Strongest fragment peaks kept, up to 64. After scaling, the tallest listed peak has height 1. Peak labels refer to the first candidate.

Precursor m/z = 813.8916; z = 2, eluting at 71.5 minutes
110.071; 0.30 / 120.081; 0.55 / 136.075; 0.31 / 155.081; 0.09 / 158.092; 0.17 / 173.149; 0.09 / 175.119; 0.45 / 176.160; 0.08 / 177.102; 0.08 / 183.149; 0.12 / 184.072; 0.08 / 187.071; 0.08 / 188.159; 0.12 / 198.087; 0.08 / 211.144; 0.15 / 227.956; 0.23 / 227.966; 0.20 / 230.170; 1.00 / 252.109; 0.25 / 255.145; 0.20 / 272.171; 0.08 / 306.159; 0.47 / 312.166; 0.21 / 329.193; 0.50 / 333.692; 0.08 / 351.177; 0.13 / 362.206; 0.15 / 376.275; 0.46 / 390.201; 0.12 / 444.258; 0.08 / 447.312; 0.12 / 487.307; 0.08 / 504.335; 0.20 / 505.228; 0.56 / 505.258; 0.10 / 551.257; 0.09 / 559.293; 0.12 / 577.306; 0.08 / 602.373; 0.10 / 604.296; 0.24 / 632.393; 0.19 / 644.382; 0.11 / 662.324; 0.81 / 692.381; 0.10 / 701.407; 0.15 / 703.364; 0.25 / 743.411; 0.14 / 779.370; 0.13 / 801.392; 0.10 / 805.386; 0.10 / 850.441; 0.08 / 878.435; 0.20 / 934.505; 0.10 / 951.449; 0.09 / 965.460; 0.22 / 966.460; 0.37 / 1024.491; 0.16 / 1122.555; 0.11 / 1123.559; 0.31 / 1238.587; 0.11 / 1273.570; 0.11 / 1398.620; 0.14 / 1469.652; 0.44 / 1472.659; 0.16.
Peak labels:
- 175.119: y1
- 272.171: y2
- 329.193: y3
- 662.324: y6
- 1122.555: y10
- 390.201: b1
- 505.228: b2
- 604.296: b3
- 703.364: b4
- 965.460: b6
- 158.092: y1-NH3
- 255.145: y2-NH3
- 312.166: y3-NH3
- 362.206: a1
- 805.386: precursor-NH3(2+)
- 120.081: immonium F
- 230.170: whole tag
Best match: (tmt)-C(cam)DVVFDFGEGPR
Confidence: 99%
Formula: C69[13C]4H108N17[15N]O22S
Error: -1.5 ppm
Bonds covered: 8 of 11
Source protein: Eukaryotic translation initiation factor 2A (eIF2A, Q9VNX8)
Residues the ladder does not order: F5-D6, F7-E9

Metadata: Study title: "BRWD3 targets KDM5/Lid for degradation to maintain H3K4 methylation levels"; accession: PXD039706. Sample: Drosophila melanogaster. Recorded for this sample: material: embryos; time: 18-24 h after egg laying; extract: anti-HA immunoprecipitation; mixed conditions: BRWD3-HA IP and Oregon-R control IP, 3 replicates each. Digestion protease: trypsin. Setup: Orbitrap Fusion, HCD.